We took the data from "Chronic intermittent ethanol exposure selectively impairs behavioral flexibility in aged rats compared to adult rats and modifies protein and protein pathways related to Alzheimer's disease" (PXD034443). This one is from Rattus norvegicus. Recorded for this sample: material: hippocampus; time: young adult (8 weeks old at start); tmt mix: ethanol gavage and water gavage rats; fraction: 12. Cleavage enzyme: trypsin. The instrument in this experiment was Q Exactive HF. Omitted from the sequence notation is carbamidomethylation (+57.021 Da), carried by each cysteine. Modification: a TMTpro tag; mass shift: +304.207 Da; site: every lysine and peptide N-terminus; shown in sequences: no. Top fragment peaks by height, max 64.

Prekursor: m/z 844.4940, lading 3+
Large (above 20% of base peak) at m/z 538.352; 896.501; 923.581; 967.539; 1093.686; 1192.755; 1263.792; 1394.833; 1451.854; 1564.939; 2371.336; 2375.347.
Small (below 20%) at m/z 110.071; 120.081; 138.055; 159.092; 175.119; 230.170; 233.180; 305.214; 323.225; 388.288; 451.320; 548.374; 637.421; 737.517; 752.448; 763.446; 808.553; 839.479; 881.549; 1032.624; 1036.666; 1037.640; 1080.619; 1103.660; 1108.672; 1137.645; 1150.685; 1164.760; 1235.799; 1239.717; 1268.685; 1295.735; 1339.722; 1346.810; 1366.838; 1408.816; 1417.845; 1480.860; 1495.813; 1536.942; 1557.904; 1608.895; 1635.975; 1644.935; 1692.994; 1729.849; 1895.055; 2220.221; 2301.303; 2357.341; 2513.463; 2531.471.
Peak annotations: 305.214: intact tag, 451.320: y1, 538.352: y2, 637.421: y3, 737.517: b1, 752.448: y4, 808.553: b2, 839.479: y5, 896.501: y6, 923.581: b3, 967.539: y7, 1036.666: b4, 1080.619: y8, 1093.686: b5, 1137.645: y9, 1164.760: a6, 1192.755: b6, 1235.799: a7, 1263.792: b7, 1268.685: y10, 1339.722: y11, 1366.838: a8, 1394.833: b8, 1451.854: b9, 1495.813: y13, 1536.942: a10, 1564.939: b10, 1608.895: y14, 1635.975: b11, 1692.994: b12, 1895.055: b14, 2531.471: precursor
Rank 1: KADIGVAMGIAGSDVSK
How sure: 99%
PTMs: only the fixed ones
Elemental formula: C92[13C]21H194N22[15N]6O33S
Calculated monoisotopic mass: 2530.4610 Da
Share of listed intensity explained: 79%
Bond coverage: 16 of 16
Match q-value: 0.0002
Source protein: Sodium/potassium-transporting ATPase subunit alpha-3 (Atp1a3, P06687)
Protein positions: 717-733
Species: Rattus norvegicus